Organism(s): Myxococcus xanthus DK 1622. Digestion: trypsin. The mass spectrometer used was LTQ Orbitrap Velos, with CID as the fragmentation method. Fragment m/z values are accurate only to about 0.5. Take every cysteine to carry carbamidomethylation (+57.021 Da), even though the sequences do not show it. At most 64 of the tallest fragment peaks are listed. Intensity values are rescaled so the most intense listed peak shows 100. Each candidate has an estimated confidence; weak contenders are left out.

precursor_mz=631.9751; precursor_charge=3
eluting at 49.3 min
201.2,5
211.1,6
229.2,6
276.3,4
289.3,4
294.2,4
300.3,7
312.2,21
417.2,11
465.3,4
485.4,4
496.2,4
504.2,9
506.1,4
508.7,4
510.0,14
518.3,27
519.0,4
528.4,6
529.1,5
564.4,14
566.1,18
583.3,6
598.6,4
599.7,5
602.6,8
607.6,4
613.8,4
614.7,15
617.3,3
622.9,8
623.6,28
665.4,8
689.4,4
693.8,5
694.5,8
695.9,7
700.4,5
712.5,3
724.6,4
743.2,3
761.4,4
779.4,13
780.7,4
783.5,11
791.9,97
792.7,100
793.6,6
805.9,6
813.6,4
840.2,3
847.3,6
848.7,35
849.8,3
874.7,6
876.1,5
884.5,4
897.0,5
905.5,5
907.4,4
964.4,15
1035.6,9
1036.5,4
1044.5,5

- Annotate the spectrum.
  504.2: y5, 712.5: y7 +AH, 884.5: y9 +AT, 1044.5: y10 +C, 791.9: y15^2, 848.7: y16^2 +L, 566.1: y16^3, 897.0: y17^2 +P, 312.2: b3 +TPL, 695.9: b13^2, 294.2: b3-H2O

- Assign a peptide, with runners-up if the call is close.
  TPLPVVNECATAHGGQDK
Estimated probability: 99%

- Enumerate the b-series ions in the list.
  b3 and b13.

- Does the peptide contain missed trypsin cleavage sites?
  No missed sites.